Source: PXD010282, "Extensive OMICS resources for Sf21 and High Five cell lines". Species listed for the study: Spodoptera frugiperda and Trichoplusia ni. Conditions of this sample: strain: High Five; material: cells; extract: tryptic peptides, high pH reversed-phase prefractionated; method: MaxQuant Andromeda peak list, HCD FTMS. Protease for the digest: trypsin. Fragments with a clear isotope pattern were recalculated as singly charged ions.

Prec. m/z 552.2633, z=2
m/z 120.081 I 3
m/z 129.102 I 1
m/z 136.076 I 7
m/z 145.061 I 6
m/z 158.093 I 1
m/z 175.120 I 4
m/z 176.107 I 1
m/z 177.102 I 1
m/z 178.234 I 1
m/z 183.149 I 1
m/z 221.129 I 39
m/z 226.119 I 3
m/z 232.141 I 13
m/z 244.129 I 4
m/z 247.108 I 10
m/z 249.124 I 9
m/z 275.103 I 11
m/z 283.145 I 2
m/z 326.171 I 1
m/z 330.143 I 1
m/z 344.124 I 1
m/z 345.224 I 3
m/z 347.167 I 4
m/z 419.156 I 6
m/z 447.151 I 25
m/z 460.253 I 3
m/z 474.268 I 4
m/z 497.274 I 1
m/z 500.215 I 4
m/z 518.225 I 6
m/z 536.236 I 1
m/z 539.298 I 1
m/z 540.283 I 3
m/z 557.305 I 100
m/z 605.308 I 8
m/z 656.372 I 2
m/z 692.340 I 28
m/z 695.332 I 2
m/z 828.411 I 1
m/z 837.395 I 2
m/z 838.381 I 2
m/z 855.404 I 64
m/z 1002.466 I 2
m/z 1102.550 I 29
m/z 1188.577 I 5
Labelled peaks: 120.08 -> immonium F | 136.08 -> immonium Y | 158.09 -> y1-NH3 | 175.12 -> y1 | 221.13 -> a2 | 249.12 -> b2 | 345.22 -> y3 | 474.27 -> y4 | 605.31 -> y5 | 692.34 -> y6 | 837.40 -> y7-H2O | 838.38 -> y7-NH3 | 855.40 -> y7 | 1002.47 -> y8
Likeliest peptide: TFYSMEAVR
Confidence: 99%
PTMs: none | Chemical formula: C49H74N12O15S | Bonds covered: 7 of 8